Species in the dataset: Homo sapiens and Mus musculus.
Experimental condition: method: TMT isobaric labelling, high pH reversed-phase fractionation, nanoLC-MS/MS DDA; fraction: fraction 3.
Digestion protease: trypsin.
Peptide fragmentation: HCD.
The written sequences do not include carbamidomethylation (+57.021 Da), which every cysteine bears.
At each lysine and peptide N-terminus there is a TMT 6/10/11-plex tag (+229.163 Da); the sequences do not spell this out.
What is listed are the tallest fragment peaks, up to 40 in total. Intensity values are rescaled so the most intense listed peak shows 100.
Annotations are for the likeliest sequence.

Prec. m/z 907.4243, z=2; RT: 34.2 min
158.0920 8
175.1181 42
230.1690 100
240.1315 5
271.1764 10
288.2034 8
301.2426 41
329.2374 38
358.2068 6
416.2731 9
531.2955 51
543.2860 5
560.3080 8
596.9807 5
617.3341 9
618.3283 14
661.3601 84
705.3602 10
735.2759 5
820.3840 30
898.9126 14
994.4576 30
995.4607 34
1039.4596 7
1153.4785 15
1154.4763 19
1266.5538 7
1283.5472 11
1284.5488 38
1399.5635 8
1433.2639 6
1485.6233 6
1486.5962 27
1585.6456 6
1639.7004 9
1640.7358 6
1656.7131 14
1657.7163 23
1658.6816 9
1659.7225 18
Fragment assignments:
175.1181	y(1)
288.2034	y(2)
560.3080	y(6)
661.3601	y(7)
994.4576	y(10)
1283.5472	y(13)
1485.6233	y(15)
329.2374	b(1)
416.2731	b(2)
531.2955	b(3)
618.3283	b(4)
705.3602	b(5)
820.3840	b(6)
1153.4785	b(9)
158.0920	y(1)-17
271.1764	y(2)-17
358.2068	y(3)-17
543.2860	y(6)-17
301.2426	a(1)
898.9126	precursor-17^2
230.1690	intact tag
995.4607	y(10) M+1
1154.4763	b(9) M+1
Call: VSDSSDSMDTGAGSIR [secure, 99%]
Molecular formula: C68[13C]4H121N20[15N]O31S
Monoisotopic mass: 1812.8363 Da
Mass error: -1.2 ppm
Taxon: Mus musculus
Precursor neutral mass: 1812.834 Da
Peptide ends: one end was not made by the enzyme
Order not fixed by the main ion series: S7-D9, G11-S14